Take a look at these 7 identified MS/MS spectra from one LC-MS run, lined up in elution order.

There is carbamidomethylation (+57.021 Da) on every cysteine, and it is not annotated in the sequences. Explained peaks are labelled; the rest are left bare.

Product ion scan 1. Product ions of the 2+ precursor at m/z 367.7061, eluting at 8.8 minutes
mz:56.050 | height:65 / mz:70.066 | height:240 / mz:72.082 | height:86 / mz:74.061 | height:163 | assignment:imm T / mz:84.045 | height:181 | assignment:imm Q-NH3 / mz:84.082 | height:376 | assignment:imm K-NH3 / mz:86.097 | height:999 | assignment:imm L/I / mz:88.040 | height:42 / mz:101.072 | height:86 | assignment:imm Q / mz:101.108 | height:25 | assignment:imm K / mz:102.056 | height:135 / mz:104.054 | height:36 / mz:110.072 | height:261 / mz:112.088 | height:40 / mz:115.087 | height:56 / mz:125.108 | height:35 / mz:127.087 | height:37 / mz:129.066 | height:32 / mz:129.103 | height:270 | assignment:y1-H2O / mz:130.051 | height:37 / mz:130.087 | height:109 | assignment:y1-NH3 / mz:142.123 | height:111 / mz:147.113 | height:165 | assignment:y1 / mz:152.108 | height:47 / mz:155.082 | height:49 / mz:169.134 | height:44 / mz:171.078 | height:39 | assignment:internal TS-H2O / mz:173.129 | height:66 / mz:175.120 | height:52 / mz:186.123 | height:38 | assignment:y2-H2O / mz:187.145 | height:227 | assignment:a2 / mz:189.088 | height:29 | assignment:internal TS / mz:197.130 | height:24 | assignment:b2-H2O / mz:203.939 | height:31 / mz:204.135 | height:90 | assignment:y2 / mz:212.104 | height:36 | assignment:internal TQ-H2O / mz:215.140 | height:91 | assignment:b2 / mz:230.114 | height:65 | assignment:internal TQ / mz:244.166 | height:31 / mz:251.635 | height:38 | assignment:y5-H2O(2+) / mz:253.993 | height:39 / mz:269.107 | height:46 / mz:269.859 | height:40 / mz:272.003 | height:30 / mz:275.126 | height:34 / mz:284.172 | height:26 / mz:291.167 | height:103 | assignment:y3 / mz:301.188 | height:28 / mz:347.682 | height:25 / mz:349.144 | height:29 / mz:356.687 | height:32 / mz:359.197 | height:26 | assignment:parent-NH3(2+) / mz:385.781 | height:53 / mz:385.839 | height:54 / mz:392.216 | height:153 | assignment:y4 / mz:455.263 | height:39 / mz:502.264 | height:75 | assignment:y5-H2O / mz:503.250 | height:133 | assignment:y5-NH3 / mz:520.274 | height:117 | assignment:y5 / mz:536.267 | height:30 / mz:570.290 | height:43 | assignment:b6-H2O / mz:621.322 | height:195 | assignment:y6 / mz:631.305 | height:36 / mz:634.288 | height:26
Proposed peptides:
- LTQTSGK, probability 99%
Modifications: none; Elemental formula: C30H55N9O12; Intensity explained: 65%; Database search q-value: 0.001; Organism: Homo sapiens; Order not shown by the fragments: none

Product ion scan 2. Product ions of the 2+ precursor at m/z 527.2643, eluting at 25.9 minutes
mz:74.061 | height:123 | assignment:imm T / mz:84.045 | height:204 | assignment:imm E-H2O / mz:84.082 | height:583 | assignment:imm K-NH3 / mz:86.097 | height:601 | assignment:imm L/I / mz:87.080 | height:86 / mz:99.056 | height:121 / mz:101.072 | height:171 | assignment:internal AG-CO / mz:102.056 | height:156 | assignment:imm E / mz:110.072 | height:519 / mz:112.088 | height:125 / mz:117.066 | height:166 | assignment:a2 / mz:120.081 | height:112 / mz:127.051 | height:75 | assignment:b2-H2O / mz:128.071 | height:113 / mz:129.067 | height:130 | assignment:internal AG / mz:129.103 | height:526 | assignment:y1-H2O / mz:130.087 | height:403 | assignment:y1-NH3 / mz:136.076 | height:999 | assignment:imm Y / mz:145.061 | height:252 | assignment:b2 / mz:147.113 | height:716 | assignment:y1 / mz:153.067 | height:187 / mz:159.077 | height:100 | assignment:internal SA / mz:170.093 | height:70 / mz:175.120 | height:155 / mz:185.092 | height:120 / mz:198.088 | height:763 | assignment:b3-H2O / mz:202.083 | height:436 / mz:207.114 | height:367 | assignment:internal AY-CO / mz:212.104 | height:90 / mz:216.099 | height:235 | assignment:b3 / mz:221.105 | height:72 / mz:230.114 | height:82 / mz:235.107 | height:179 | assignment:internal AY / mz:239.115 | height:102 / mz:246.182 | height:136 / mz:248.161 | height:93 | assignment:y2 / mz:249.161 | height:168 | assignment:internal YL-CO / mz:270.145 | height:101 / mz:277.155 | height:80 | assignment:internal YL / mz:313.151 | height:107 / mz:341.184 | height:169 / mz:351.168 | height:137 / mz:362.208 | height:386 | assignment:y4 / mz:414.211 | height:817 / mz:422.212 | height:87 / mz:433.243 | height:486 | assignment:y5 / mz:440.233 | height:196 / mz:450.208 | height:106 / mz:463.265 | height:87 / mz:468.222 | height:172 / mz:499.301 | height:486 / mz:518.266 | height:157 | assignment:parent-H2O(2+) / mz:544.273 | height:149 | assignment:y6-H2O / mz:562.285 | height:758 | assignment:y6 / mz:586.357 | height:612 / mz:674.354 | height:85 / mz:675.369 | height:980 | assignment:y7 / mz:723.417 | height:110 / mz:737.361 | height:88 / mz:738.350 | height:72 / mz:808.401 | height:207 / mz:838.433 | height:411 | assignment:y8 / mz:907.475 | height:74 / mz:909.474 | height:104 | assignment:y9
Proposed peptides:
- GSAYLEAGGTK, probability 99%
Modifications: none; Elemental formula: C45H72N12O17; Intensity explained: 63%; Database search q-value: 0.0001; Organism: Homo sapiens; Order not shown by the fragments: G1-S2

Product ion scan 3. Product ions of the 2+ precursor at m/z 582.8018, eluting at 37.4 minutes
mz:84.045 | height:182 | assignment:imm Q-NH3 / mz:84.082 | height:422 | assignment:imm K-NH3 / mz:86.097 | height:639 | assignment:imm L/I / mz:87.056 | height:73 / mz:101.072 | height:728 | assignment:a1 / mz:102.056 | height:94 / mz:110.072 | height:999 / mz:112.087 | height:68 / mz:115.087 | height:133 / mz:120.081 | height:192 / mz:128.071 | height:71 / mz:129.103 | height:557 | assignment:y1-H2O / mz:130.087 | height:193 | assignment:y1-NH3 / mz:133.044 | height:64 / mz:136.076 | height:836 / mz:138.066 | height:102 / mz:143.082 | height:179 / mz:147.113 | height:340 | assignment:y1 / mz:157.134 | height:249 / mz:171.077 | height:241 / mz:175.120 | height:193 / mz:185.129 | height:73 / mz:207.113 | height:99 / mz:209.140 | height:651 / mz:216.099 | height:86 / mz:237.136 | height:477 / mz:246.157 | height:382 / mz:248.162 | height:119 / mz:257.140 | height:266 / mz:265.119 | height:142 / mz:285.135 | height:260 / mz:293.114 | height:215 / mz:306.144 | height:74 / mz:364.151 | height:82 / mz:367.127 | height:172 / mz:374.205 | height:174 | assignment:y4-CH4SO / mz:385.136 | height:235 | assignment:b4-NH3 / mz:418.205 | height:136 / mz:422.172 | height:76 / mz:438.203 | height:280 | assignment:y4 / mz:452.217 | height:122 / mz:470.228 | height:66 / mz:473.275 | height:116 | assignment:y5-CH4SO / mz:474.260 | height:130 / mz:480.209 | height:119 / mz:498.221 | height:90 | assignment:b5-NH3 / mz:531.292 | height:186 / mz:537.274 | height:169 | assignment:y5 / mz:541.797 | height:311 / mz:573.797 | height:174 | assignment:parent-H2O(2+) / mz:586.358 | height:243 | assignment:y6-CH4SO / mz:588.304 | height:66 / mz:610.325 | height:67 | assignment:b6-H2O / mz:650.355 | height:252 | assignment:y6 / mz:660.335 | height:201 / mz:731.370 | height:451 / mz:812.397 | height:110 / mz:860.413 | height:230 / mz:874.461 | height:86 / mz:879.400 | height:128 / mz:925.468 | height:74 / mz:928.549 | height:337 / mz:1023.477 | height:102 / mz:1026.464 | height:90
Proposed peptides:
- QGDTILVSGM(ox)K, probability 90%
Modifications: oxidation on M10; Elemental formula: C48H85N13O18S; Intensity explained: 34%; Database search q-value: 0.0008; Organism: Homo sapiens; Order not shown by the fragments: Q1-I5, S8-M10
Probable co-eluting peptide: AAYEAELGDAR/2 at m/z 583.28, with b2 = 143.082, y1 = 175.120, y2 = 246.157, b3 = 306.144, y4 = 418.205, y5 = 531.292, y6 = 660.335, y7 = 731.370, y8 = 860.413, y9 = 1023.477

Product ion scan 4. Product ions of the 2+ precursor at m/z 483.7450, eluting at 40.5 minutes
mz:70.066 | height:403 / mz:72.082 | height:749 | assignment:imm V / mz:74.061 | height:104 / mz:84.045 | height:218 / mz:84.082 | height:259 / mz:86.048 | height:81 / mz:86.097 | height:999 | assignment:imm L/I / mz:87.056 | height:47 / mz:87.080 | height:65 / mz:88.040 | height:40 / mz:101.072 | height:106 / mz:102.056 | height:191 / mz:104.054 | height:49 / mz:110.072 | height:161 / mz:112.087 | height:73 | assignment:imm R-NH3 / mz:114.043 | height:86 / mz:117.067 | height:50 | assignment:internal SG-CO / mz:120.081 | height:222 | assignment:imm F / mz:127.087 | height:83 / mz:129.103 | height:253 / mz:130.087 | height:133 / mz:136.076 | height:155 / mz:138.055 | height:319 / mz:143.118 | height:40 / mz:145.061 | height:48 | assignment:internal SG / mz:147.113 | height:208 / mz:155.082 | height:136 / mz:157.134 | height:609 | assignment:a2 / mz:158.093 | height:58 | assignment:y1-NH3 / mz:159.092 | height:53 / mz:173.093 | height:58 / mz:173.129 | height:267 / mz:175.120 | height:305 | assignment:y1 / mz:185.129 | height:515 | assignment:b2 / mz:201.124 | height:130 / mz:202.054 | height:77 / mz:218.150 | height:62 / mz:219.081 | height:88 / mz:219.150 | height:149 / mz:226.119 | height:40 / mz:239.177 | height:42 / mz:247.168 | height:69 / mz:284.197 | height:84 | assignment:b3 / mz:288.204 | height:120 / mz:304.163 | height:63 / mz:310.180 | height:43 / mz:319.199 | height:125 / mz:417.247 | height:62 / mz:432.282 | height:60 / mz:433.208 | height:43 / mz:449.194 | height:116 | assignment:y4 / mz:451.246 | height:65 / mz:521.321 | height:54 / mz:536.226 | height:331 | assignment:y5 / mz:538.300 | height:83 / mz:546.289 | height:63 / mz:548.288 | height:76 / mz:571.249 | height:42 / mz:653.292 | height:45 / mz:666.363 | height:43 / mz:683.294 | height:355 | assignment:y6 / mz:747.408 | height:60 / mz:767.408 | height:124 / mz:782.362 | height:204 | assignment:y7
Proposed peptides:
- AIVFSGCGR, probability 99%
Modifications: only the fixed ones; Elemental formula: C41H67N13O12S; Intensity explained: 47%; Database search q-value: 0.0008; Organism: Homo sapiens; Order not shown by the fragments: A1-I2, G6-G8

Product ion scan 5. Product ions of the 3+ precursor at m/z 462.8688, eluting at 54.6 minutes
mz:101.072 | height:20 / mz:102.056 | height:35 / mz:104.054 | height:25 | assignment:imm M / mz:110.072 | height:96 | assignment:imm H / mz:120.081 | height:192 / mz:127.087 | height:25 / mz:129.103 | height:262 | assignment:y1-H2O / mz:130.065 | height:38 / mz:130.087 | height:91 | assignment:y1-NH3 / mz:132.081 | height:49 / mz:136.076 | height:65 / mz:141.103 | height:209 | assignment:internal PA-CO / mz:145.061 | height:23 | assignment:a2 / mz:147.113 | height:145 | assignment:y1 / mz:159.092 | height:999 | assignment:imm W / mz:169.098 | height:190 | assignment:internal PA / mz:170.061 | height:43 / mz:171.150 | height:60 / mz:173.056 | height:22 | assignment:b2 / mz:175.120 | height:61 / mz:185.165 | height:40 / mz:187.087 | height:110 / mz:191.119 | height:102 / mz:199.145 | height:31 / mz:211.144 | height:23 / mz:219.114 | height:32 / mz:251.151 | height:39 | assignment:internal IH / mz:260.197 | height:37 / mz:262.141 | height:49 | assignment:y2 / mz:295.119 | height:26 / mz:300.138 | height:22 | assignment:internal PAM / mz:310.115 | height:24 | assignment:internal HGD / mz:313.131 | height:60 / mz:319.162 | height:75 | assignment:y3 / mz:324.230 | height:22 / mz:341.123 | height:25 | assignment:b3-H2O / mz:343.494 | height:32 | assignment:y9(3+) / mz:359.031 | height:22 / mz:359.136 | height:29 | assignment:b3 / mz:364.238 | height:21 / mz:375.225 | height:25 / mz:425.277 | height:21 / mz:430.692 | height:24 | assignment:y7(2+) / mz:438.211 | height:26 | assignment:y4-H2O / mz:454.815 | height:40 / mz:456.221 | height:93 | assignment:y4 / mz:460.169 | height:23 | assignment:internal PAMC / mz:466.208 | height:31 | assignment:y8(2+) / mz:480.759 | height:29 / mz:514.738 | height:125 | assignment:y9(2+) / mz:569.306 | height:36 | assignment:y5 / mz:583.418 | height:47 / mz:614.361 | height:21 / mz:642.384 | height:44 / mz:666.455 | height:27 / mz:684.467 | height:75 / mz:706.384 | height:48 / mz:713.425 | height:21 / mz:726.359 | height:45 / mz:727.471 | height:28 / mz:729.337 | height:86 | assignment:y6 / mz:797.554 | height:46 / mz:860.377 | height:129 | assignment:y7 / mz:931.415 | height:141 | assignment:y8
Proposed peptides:
- DGWPAMCIHGDK, probability 99%
Modifications: only the fixed ones; Elemental formula: C59H87N17O18S2; Intensity explained: 65%; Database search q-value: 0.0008; Organism: Homo sapiens; Order not shown by the fragments: D1-G2

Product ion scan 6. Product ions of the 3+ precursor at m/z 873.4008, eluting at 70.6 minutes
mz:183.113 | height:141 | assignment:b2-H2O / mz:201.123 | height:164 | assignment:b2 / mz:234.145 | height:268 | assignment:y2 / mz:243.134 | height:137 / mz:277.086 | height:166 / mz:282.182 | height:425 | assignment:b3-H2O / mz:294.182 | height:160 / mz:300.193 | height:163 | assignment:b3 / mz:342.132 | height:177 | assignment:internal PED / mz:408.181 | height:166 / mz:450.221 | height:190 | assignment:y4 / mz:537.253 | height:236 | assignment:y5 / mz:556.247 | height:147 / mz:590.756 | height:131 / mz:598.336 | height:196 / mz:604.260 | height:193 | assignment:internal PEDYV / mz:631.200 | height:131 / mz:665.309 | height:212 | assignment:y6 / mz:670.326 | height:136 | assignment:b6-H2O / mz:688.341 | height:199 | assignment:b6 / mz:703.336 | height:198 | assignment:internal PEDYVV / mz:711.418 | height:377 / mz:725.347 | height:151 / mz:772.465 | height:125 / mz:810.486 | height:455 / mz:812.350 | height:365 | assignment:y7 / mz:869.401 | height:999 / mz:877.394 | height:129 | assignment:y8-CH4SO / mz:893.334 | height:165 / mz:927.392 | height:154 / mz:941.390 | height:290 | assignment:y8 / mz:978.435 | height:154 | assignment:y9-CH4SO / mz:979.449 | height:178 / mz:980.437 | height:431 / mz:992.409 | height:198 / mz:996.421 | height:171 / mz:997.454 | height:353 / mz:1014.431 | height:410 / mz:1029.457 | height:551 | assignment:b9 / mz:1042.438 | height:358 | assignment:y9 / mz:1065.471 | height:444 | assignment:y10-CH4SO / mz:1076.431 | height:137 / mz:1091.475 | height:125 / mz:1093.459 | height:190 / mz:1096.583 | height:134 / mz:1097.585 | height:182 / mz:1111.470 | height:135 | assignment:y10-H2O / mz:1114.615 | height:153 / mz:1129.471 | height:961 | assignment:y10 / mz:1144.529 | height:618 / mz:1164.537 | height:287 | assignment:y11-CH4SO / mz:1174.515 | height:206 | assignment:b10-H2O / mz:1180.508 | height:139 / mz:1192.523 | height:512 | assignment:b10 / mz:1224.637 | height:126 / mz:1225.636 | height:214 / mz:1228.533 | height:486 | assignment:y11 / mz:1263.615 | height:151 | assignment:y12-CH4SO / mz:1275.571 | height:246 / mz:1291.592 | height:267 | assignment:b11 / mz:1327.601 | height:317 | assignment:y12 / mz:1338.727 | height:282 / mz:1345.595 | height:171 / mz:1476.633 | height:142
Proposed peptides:
- VTVVCEPEDYVVVSTEM(ox)QSSESK, probability 99%
Modifications: oxidation on M17; Elemental formula: C109H176N26O44S2; Intensity explained: 50%; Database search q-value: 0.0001; Organism: Homo sapiens; Order not shown by the fragments: V1-T2, V4-E6, P7-D9, S20-E21, S22-K23

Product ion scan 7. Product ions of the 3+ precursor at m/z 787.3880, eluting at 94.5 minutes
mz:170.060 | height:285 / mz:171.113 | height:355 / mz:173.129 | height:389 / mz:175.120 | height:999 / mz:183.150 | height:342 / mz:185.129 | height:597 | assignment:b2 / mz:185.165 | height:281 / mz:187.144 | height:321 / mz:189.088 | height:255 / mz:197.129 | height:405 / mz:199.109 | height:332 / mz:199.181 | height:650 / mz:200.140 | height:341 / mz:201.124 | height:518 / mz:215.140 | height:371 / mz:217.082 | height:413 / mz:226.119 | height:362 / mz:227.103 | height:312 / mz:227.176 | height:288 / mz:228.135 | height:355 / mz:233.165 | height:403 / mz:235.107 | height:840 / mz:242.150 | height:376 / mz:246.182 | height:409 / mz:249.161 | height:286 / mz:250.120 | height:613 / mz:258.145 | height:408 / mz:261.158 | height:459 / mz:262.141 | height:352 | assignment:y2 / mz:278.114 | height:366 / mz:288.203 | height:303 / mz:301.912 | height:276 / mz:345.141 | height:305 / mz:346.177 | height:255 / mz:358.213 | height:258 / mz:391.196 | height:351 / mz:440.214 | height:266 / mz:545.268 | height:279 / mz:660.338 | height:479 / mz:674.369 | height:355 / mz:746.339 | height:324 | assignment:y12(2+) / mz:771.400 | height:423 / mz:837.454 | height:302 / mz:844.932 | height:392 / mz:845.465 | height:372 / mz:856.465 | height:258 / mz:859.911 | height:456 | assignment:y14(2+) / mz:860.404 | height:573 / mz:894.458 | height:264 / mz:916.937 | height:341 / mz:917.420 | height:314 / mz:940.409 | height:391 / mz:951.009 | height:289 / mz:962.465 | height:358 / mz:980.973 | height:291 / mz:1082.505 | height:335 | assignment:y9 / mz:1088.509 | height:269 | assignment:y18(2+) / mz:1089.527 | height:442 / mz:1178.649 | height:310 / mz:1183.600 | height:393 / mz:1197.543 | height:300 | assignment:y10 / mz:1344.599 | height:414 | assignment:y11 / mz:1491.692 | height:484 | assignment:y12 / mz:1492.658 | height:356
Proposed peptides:
- ALSEQINIFFDYSGRDLEDK, probability 90%
Modifications: none; Elemental formula: C105H158N26O36; Intensity explained: 14%; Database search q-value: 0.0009; Organism: Homo sapiens; Order not shown by the fragments: A1-L2, S3-I6, N7-I8, Y12-E18, D19-K20

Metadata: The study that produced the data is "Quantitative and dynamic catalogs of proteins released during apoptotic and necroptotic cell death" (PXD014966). The material is from Homo sapiens. Experimental condition: time: 7 h; method: label-free. Enzymatic digestion was performed using trypsin. Spectra were acquired by HCD fragmentation.